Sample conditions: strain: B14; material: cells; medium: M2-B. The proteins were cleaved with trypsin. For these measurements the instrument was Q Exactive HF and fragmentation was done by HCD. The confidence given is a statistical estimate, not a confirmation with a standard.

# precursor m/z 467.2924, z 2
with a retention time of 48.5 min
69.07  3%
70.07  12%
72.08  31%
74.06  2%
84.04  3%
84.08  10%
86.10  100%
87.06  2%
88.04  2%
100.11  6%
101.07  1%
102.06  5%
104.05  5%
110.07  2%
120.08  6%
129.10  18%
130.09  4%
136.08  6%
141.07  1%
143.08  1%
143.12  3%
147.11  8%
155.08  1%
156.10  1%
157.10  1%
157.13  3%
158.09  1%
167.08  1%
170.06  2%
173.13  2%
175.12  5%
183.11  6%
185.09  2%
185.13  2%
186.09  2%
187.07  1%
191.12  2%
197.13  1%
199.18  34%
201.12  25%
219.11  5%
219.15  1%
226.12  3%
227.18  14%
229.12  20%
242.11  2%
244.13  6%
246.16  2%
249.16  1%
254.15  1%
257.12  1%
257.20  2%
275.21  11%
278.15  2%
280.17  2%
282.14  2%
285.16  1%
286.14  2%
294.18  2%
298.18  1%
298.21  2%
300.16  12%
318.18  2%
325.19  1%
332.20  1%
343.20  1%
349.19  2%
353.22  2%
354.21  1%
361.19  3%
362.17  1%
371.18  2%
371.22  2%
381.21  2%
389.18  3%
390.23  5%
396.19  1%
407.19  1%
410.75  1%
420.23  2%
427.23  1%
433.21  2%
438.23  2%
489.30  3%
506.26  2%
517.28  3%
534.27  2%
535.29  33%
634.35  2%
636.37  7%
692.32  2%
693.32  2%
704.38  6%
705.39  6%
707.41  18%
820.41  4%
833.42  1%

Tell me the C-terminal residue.
Lysine (K)

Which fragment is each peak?
72.08: imm. V
84.08: imm. K-NH3
86.10: imm. L/I
88.04: imm. D
120.08: imm. F
129.10: y1-H2O+
130.09: y1-NH3+
147.11: y1+
157.13: internal LA-CO
185.13: internal LA
191.12: internal AF-CO
199.18: a2+
219.11: internal AF
227.18: b2+
244.13: internal DK
257.20: y2-H2O+
275.21: y2+
298.21: b3+
318.18: internal AFV
332.20: internal LAF
343.20: internal VDK
354.21: y6++
362.17: internal FVD
390.23: y3+
410.75: y7++
433.21: internal AFVD
489.30: y4+
636.37: y5+
707.41: y6+

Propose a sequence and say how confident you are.
LLAFVDKK
Confidence: secure, 99%
Probable second peptide in the scan: IDAVPGSFK (2+, m/z 467.26): b2+ 229.12, y2+ 294.18, b3+ 300.16, y3+ 381.21, y4+ 438.23, y5+ 535.29